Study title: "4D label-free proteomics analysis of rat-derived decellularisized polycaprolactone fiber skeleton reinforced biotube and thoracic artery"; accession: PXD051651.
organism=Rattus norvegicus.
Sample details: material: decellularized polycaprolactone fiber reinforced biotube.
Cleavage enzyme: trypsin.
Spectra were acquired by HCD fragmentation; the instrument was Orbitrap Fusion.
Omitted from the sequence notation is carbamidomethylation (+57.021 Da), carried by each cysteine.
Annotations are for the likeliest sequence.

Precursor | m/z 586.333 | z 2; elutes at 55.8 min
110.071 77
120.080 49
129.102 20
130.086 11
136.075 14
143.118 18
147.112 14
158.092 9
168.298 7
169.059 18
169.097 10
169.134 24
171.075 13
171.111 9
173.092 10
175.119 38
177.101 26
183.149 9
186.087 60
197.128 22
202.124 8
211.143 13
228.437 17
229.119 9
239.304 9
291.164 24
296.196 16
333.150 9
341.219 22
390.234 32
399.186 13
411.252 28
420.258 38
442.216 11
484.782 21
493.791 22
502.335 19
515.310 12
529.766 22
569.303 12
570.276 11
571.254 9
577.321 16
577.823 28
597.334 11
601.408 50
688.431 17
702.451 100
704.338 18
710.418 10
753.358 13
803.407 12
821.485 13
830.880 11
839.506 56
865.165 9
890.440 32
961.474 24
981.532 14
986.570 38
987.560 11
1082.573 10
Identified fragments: 175.119 is y1 +R; 502.335 is y4 +TLL; 601.408 is y5 +V; 702.451 is y6 +T; 839.506 is y7 +H; 420.258 is y7++; 986.570 is y8 +F; 493.791 is y8++; 186.087 is b2 +GQ; 333.150 is b3 +F; 571.254 is b5 +HT; 821.485 is y7-H2O; 411.252 is y7-H2O++; 484.782 is y8-H2O++; 169.059 is b2-NH3; 753.358 is b7-H2O; 158.092 is a2; 577.321 is prec-H2O++; 577.823 is prec-NH3++; 110.071 is H immonium; 120.080 is F immonium
Candidate sequences:
1) GQFHTVTLLR (confidence 0.99)
Modified residues: none
Theoretical neutral mass: 1170.6509 Da
Matched intensity: 53%
Bonds covered: 6 of 9
Neutral mass: 1170.651 Da
Peptide ends: one end was not made by the enzyme